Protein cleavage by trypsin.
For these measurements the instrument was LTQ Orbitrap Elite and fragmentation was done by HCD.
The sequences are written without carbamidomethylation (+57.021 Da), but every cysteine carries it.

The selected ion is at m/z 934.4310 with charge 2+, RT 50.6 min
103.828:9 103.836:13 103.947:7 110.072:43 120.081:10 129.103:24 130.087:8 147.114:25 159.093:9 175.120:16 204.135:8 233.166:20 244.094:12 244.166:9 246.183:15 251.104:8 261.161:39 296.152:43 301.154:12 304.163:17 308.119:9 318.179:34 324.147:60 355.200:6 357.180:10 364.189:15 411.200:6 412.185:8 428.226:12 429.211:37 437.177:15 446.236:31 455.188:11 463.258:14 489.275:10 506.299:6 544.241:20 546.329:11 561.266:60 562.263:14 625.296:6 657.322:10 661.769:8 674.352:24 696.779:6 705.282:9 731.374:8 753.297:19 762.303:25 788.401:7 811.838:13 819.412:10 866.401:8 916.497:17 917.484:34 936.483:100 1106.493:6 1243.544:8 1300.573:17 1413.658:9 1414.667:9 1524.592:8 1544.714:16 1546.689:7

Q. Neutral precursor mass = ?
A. From (m/z − 1.00728) × 2 we get 1866.847 Da.

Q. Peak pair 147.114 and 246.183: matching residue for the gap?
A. Gap: 99.069 | Match: valine (V) | Residue mass: 99.068

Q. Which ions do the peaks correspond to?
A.
y1 147.114
y2 246.183
y5 546.329
y10 1106.493
y11 1243.544
y12 1300.573
y13 1413.658
y14 1544.714
b2 324.147
b3 455.188
b5 625.296
b11²⁺ 661.769
b12²⁺ 705.282
b13²⁺ 762.303
b14²⁺ 811.838
y1-H2O 129.103
y1-NH3 130.087
b3-H2O 437.177
b12-NH3²⁺ 696.779
b13-H2O²⁺ 753.297
a2 296.152
internal-SNV 301.154
immonium H 110.072
immonium W 159.093
y13 isotope 1414.667

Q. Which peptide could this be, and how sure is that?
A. HWMLGHDENSDSNVVK (99%)